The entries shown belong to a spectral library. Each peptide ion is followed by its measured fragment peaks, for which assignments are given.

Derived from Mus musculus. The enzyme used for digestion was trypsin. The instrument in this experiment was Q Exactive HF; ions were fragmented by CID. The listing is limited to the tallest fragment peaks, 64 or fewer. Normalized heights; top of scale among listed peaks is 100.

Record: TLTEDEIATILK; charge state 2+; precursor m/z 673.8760
212.148 5
215.140 14 b2
230.080 5
260.195 9 y2
298.173 5 b3-H2O
328.233 4
346.120 9
373.279 8 y3
374.113 5
415.218 4 int. EIAT
427.212 8 b4-H2O
428.204 11
441.198 7
447.170 5
470.172 4
474.330 14 y4
487.198 4
512.237 12
515.192 4
542.242 6 b5-H2O
545.365 46 y5
552.227 6
556.270 4
576.205 4
588.254 10
589.311 4
589.865 4
614.364 6
623.387 5
625.282 4
625.321 14
631.295 8
641.278 15
645.283 4
647.251 8
655.868 7
658.451 21 y6
659.293 16
671.289 17 b6-H2O
689.299 5 b6
702.342 6
706.308 4
724.324 5
742.328 25
757.518 4
760.336 12
762.366 7
784.371 10 b7-H2O
787.468 4
787.496 22 y7
837.405 5
855.404 9 b8-H2O
902.518 61 y8
902.546 11
919.492 9
956.462 5 b9-H2O
1031.560 40 y9
1113.585 12
1115.603 4
1132.612 100 y10
1199.623 7
1227.678 7 y11-H2O
1328.730 43
1347.795 9
Reliability: 99%

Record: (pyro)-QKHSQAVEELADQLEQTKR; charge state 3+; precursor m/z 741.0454
359.184 1 b3-H2O
377.192 1 b3
509.264 1 y8++
601.833 2
661.365 3 y5
663.320 2 b6
730.027 1
731.371 1
735.043 2 parent-H2O+++
736.679 1
745.054 1
762.390 2 b7
774.444 4 y6
884.492 2 y7-H2O
890.432 2
902.498 2
902.505 3 y7
992.461 1
1003.451 2 b9-NH3
1017.509 2
1017.539 2 y8
1020.479 1 b9
1087.571 2
1088.571 4 y9
1133.565 2 b10
1320.659 6
1447.678 1 b13
1460.742 2
1629.843 3 y14
1757.896 2 y15
1844.943 2 y16
1981.991 10 y17
2197.998 1
2204.104 9
2221.122 100 parent
Reliability: 99%